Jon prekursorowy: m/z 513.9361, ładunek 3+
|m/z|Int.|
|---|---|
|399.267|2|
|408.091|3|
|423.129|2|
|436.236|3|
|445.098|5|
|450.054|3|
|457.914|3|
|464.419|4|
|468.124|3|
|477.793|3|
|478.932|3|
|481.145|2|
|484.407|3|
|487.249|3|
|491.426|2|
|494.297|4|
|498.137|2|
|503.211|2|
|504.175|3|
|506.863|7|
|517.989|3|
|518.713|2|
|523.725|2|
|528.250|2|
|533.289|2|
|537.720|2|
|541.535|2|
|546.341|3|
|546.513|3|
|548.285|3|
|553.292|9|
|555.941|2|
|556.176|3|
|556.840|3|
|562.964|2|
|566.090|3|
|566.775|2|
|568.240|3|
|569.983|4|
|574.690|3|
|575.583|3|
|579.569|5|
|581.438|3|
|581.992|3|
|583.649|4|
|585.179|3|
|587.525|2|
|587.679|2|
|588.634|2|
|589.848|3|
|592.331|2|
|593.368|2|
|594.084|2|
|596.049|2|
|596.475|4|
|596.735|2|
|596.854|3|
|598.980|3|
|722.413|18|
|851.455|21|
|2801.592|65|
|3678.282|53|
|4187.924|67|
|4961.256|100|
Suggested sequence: M(+15.99)KHLYEEVAYLK (0.90)
Modifications: oxidation on M1
Elemental formula: C71H110N16O20S
Matched intensity: 9%
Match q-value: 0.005
Species: Clostridioides difficile
Measured neutral mass: 1538.786 Da
Ion assignments: {"494.297": "y4+", "593.368": "y5+", "722.413": "y6+", "851.455": "y7+"}

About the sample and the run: Taxonomy: Clostridioides difficile 630. Sample details: strain: 630; method: 15N metabolic labelling; ZIC-HILIC fractionation; nanoLC FT-ICR MS/MS. Digested with trypsin.